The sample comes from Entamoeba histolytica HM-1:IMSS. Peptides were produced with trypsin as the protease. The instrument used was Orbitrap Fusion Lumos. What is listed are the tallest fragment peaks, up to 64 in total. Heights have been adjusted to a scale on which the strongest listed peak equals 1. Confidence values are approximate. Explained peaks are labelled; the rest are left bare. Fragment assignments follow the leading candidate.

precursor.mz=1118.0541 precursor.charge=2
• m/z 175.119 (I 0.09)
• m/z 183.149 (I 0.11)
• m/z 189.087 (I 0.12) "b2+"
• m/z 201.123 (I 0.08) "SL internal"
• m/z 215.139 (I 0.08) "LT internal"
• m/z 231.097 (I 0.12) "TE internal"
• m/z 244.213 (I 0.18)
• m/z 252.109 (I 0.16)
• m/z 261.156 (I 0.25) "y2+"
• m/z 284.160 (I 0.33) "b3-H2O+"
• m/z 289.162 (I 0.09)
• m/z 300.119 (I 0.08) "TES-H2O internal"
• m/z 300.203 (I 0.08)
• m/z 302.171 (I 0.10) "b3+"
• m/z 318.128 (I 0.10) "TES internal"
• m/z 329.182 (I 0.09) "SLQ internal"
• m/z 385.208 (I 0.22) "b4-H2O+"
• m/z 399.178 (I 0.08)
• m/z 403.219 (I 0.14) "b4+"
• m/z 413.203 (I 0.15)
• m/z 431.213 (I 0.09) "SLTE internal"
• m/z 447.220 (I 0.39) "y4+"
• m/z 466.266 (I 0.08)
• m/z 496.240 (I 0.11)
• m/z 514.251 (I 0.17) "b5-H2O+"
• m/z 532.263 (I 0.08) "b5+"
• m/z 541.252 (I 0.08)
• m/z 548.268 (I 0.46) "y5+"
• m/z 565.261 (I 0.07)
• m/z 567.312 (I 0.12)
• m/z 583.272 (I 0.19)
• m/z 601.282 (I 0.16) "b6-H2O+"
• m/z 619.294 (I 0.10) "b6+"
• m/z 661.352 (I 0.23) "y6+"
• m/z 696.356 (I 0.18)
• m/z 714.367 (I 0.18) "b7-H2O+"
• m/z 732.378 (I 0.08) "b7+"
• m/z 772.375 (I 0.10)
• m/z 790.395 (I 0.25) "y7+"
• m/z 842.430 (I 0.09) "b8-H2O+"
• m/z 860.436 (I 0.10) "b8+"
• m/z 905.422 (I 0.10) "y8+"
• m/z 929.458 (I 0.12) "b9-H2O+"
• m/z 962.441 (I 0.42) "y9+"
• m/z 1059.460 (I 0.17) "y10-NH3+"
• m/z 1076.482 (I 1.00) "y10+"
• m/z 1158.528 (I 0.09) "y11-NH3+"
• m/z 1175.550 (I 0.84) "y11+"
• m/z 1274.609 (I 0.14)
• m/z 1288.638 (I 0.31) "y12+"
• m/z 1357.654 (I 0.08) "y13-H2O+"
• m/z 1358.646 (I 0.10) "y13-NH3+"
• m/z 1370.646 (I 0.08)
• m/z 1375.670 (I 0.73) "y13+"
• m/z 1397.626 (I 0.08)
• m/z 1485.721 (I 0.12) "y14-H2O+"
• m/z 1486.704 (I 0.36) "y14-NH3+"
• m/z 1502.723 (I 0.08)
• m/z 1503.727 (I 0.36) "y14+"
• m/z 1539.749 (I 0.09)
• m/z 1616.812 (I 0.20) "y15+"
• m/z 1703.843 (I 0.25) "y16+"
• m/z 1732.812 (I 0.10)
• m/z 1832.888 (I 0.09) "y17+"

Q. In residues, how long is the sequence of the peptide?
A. Peptide length = 21 residues.

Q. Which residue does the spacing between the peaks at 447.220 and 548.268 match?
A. Here the gap is 101.048, a match for threonine (T) with its residue mass of 101.048.

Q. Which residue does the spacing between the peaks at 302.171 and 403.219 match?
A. The gap equals 101.048 and corresponds to threonine (T), which has a residue mass of 101.048.

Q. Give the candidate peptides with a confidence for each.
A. TSLTESLQSLVNGDELTGENK (prob. 99%)